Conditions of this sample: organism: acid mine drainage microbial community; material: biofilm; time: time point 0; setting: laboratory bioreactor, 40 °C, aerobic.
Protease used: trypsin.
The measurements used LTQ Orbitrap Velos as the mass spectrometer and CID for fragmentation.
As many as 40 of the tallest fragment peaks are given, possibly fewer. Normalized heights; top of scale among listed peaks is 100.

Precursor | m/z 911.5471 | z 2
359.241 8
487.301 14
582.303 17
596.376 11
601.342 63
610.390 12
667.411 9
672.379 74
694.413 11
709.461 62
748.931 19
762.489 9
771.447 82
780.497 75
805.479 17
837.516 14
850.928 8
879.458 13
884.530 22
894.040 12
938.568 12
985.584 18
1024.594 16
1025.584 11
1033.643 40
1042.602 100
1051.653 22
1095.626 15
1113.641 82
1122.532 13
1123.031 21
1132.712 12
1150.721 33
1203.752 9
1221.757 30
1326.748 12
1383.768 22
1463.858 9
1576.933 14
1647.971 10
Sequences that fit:
1. IVILGGGVAGTIVANQLAR (99%)
Modified residues: none
Elemental formula: C81H144N24O23
Calculated monoisotopic mass: 1821.0836 Da
Precursor mass error: -2.2 ppm
Intensity explained: 88%
Backbone bonds with an ion: 16 of 18
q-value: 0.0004
Order not shown by the fragments: I1-V2
Explained peaks: {"y3": 359.241, "y4": 487.301, "y5": 601.342, "b7": 610.390, "y6": 672.379, "b8": 709.461, "y16^2": 748.931, "b9-18": 762.489, "y7": 771.447, "b9": 780.497, "y17^2": 805.479, "b10": 837.516, "y8": 884.530, "b11": 938.568, "y9": 985.584, "y10-18": 1024.594, "b12-18": 1033.643, "y10": 1042.602, "b12": 1051.653, "y11-18": 1095.626, "y11": 1113.641, "b13-18": 1132.712, "b13": 1150.721, "b14-18": 1203.752, "b14": 1221.757, "y14": 1326.748, "y15": 1383.768, "b16": 1463.858, "b17": 1576.933, "b18": 1647.971}